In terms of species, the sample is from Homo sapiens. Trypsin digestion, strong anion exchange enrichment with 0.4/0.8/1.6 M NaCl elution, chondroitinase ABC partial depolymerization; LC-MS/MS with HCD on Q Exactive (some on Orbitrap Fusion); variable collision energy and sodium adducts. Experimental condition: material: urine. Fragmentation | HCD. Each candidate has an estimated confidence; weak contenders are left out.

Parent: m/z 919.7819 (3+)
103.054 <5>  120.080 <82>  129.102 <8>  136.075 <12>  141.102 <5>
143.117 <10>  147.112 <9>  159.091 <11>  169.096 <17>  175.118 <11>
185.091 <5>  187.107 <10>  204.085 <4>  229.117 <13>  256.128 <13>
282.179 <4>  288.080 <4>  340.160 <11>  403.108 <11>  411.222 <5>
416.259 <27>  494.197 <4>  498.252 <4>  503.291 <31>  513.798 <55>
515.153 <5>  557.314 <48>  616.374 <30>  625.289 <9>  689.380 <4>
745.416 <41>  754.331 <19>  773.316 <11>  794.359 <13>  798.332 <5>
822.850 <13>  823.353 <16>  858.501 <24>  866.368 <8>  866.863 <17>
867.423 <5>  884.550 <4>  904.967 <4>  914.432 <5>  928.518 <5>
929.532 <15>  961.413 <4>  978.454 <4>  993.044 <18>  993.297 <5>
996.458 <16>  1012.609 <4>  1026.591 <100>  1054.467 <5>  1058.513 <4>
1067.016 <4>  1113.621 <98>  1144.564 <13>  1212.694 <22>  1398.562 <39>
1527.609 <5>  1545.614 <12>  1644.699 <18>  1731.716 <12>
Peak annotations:
120.080,imm F
141.102,int PA-CO
169.096,int PA
175.118,y1
185.091,int SP
187.107,int VS
229.117,int DL
256.128,int SPA
282.179,int PAL
288.080,int DGD
340.160,b4
403.108,int DGDD
411.222,int PALE
416.259,y4
494.197,b6-H2O
503.291,y5
513.798,y10++
557.314,y11++
616.374,y6
625.289,b7
745.416,y7
754.331,b8
858.501,y8
867.423,b9
929.532,y9
978.454,b10-H2O
996.458,b10
1026.591,y10
1067.016,y20++
1113.621,y11
1212.694,y12
1398.562,b14
1527.609,b15-H2O
1545.614,b15
1644.699,b16
1731.716,b17
Call: GPGQGDLELEDGDDFVSPALELSGALR
Estimated confidence: 0.99
Formula: C118H185N31O45
Monoisotopic mass: 2756.3141 Da
Precursor error: +3.5 ppm
Intensity explained: 79%
Cleavages seen: 16 of 26
From protein: Nidogen-1 (NID1, P14543)
Residues: 38-64
Species: Homo sapiens
Residues whose order the peaks leave open: G1-Q4, G5-L7, D11-D14, G24-L26